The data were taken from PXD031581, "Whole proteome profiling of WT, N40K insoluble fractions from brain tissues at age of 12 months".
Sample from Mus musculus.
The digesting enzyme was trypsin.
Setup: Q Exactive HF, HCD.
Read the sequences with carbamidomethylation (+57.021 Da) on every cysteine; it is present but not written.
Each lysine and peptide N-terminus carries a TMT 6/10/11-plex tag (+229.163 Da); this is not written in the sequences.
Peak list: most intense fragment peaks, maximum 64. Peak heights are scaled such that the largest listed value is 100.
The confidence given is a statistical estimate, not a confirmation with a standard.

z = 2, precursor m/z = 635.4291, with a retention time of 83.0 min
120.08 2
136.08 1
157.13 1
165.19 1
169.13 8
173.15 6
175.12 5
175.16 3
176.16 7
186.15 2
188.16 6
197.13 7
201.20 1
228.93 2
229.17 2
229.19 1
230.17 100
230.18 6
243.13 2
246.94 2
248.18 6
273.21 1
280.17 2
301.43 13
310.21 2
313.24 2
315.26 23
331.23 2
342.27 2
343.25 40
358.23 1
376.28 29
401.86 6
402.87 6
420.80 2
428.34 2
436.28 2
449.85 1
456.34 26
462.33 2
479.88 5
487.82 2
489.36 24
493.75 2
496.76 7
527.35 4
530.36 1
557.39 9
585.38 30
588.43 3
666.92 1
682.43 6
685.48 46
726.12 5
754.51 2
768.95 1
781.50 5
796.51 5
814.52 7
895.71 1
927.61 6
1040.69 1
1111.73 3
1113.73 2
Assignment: LLEPVLK, probability 65% / IIEPVIK, probability 15% / ILEPVIK, probability 15%
Measured neutral mass: 1268.844 Da
Assigned peaks, taking the likeliest candidate: 169.13 -> internal PV-28, 197.13 -> internal PV, 230.17 -> intact tag, 243.13 -> internal LE, 310.21 -> internal PVL, 315.26 -> a1, 343.25 -> b1, 376.28 -> y1, 428.34 -> a2, 456.34 -> b2, 489.36 -> y2, 557.39 -> a3, 585.38 -> b3, 588.43 -> y3, 682.43 -> b4, 685.48 -> y4, 781.50 -> b5, 796.51 -> y5-18, 814.52 -> y5, 927.61 -> y6